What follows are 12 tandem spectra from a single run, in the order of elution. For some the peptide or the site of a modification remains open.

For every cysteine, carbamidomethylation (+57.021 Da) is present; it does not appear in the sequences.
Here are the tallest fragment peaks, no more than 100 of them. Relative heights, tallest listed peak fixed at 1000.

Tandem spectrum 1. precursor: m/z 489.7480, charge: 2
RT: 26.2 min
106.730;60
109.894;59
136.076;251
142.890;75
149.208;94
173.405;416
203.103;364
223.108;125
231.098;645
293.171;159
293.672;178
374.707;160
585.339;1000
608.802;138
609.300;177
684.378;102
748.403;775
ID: TEYPELAR (tentative)
Annotation: 136.076: Imm-Y | 203.103: a(2) | 231.098: b(2) | 293.171: y(5)²⁺ | 374.707: y(6)²⁺ | 585.339: y(5) | 748.403: y(6)

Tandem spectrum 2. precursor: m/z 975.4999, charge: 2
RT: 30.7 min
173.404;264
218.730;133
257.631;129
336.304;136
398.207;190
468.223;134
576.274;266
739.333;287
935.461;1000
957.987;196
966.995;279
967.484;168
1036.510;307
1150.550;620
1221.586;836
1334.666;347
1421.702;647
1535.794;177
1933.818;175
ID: LNTSLSLANTPVYSNNNK (fairly confident)
Formula: C83H136N24O30
Error: -0.1 ppm
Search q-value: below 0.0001
From protein: Periplasmic oligopeptide-binding protein (oppA, A0A0D8FXN5)
Protein positions: 108-125
Annotation: 398.207: b(4)-H2O | 576.274: y(5) | 739.333: y(6) | 935.461: y(8) | 966.995: prec-NH3²⁺ | 1036.510: y(9) | 1150.550: y(10) | 1221.586: y(11) | 1334.666: y(12) | 1421.702: y(13)

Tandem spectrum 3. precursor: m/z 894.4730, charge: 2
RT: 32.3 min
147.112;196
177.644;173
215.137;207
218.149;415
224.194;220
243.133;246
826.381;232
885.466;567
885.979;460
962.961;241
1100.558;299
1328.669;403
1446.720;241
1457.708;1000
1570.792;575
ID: ELVGTVTRDQ(deam)VEEIAK (fairly confident)
Formula: C76H130N20O29
Error: +0.1 ppm
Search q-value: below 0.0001
From protein: Large ribosomal subunit protein uL11 (rplK, A0A0D8FX04)
Protein positions: 96-111
Annotation: 147.112: y(1) | 215.137: a(2) | 218.149: y(2) | 243.133: b(2) | 885.466: prec-H2O²⁺ | 1100.558: b(10) | 1328.669: b(12) | 1457.708: b(13) | 1570.792: b(14)

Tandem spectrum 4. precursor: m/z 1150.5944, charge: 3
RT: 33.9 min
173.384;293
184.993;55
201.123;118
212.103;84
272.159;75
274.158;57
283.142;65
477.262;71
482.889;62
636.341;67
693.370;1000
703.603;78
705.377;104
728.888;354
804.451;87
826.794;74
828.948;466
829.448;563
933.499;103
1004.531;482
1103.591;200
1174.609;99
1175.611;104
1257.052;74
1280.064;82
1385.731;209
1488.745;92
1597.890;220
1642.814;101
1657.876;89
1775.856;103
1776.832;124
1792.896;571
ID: LGSFVQ(deam)SFGSDRLDASVLLAPIMGFIDPKDPR (doubtful); or LGSFVQSFGSDRLDASVLLAPIMGFIDPKDPR via the M+1 peak (doubtful)
Either deamidation, or the instrument picked a heavier isotope.
Annotation for the leading candidate: 693.370: y(12)²⁺ | 728.888: y(13)²⁺ | 1175.611: y(10) | 1385.731: y(12)

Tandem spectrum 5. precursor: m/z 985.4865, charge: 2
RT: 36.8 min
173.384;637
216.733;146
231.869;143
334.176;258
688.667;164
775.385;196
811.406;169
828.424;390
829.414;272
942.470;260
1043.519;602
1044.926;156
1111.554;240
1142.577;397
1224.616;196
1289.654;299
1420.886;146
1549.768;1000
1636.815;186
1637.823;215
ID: GYLSPYFVTNPDRQEAI (fairly confident)
Formula: C90H132N22O28
Error: +0.2 ppm
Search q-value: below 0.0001
From protein: Chaperonin GroEL (groEL2, A0A0D8FX83)
Protein positions: 196-212
Annotation: 334.176: b(3) | 775.385: y(13)²⁺ | 811.406: y(7)-NH3 | 828.424: y(7) | 942.470: y(8) | 1043.519: y(9) | 1142.577: y(10) | 1289.654: y(11) | 1549.768: y(13) | 1636.815: y(14) | 1637.823: y(14) iso1

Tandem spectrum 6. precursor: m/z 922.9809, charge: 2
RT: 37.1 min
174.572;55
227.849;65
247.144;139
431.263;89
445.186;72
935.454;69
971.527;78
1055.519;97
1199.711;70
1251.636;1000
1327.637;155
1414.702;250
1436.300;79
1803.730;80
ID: VFIAYPVTTTQSFNTR (fairly confident)
Formula: C85H129N21O25
Error: +0.2 ppm
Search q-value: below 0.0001
From protein: histidine kinase (cssS, A0A0D8FSL2)
Protein positions: 124-139
Annotation: 247.144: b(2) | 431.263: b(4) | 1055.519: y(9) | 1251.636: y(11) | 1414.702: y(12)

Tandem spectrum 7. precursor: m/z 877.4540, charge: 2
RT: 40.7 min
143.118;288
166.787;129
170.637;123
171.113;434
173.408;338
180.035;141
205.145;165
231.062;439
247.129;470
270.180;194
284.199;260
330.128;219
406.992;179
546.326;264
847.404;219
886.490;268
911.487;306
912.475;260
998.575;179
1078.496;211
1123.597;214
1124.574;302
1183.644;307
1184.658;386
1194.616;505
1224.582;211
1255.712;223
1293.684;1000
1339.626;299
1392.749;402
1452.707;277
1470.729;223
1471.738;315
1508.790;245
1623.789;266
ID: AVIYVIDHPDAVVDDL (confident)
Formula: C80H124N18O26
Error: +0.0 ppm
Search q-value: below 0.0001
From protein: DNA topoisomerase (ATP-hydrolyzing) (gyrA, A0A0D8FTI6)
Protein positions: 199-214
Annotation: 143.118: a(2) | 171.113: b(2) | 231.062: int(DD) | 247.129: y(2) | 270.180: int(AVV) | 284.199: b(3) | 330.128: int(VDD) | 546.326: b(5) | 911.487: b(8) | 1123.597: b(10) | 1194.616: b(11) | 1293.684: b(12) | 1392.749: b(13) | 1452.707: y(13)-H2O | 1470.729: y(13) | 1471.738: y(13) iso1

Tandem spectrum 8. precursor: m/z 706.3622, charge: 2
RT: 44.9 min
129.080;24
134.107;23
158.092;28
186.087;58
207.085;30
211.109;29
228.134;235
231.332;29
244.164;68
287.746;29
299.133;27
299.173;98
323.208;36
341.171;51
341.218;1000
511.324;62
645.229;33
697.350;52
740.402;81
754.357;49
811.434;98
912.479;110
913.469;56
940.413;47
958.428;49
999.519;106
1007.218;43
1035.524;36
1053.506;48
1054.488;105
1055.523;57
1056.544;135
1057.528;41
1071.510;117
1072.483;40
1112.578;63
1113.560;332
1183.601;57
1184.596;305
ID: INAGGSTANN(deam)GIPPK (fairly confident); or INAGGSTAN(deam)NGIPPK (doubtful)
These differ only in where the modification sits.
Formula: C59H98N18O22
Error: -0.3 ppm
From protein: Peptidyl-prolyl cis-trans isomerase (cypB, A0A0D8FTG1)
Protein positions: 236-250
Annotation for the leading candidate: 158.092: int(NA-CO) | 186.087: int(NA) | 211.109: b(2)-NH3 | 228.134: b(2) | 244.164: y(2) | 299.173: b(3) | 323.208: y(3)-H2O | 341.218: y(3) | 511.324: y(5) | 697.350: prec-H2O²⁺ | 740.402: y(7) | 811.434: y(8) | 912.479: y(9) | 940.413: b(11)-H2O | 958.428: b(11) | 999.519: y(10) | 1053.506: b(12)-H2O | 1054.488: b(12)-NH3 | 1056.544: y(11) | 1071.510: b(12) | 1113.560: y(12) | 1184.596: y(13)

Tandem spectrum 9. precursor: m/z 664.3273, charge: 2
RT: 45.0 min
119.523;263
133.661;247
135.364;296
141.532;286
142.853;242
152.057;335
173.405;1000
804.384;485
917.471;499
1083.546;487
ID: FPAGFFHIFTGS (tentative)
Annotation: 804.384: b(7) | 917.471: b(8) | 1083.546: y(10)

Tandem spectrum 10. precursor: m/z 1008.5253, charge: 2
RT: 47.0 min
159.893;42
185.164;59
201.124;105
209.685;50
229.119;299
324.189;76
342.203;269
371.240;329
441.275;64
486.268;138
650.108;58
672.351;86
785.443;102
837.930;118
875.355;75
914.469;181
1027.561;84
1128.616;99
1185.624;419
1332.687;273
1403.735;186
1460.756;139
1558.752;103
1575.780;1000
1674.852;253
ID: EVLVN(deam)GAFGTIELWDPVR (fairly confident)
Formula: C93H142N22O28
Error: -0.2 ppm
From protein: Transcriptional regulator MraZ (mraZ, A0A0D8FWL5)
Protein positions: 120-137
Annotation: 201.124: a(2) | 229.119: b(2) | 324.189: b(3)-H2O | 342.203: b(3) | 371.240: y(3) | 441.275: b(4) | 486.268: y(4) | 672.351: y(5) | 785.443: y(6) | 837.930: y(15)²⁺ | 914.469: y(7) | 1027.561: y(8) | 1128.616: y(9) | 1185.624: y(10) | 1332.687: y(11) | 1403.735: y(12) | 1460.756: y(13) | 1558.752: y(14)-NH3 | 1575.780: y(14) | 1674.852: y(15)

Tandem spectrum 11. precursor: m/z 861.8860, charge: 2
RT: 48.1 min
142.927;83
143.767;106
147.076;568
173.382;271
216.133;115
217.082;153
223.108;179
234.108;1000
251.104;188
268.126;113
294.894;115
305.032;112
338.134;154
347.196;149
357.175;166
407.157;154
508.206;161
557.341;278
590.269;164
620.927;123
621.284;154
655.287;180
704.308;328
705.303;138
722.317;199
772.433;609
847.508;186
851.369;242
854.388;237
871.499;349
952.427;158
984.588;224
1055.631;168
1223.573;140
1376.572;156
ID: SYSPTWFTYNELSQ (confident)
Formula: C80H107N17O26
Error: +0.1 ppm
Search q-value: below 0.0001
Annotation: 147.076: y(1) | 217.082: y(2)-NH3 | 223.108: a(2) | 234.108: y(2) | 251.104: b(2) | 338.134: b(3) | 347.196: y(3) | 357.175: int(NEL) | 407.157: int(YNE) | 508.206: int(TYNE) | 590.269: y(5) | 704.308: b(6)-H2O | 722.317: b(6) | 851.369: b(7)-H2O | 854.388: y(7) | 952.427: b(8)-H2O | 1376.572: b(11)

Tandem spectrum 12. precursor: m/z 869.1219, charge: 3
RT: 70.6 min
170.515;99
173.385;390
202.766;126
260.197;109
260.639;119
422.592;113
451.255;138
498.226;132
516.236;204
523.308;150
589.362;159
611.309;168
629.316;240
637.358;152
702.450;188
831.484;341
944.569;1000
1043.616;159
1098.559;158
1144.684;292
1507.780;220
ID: ADVQ(deam)TLLDQISEM(ox)TVIELSELLK (leaning)
Annotation: 260.197: y(2) | 498.226: b(5)-H2O | 516.236: b(5) | 589.362: y(5) | 611.309: b(6)-H2O | 629.316: b(6) | 637.358: y(11)-H2O²⁺ | 702.450: y(6) | 831.484: y(7) | 944.569: y(8) | 1043.616: y(9) | 1098.559: b(10) | 1144.684: y(10) | 1507.780: y(13)

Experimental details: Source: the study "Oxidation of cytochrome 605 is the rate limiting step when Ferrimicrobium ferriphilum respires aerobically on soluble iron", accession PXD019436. Species of origin: Ferrimicrobium acidiphilum DSM 19497. Sample conditions: strain: DSM 19497; material: cells. The proteins were cleaved with trypsin. Fragmentation by HCD; spectra measured on Orbitrap Fusion.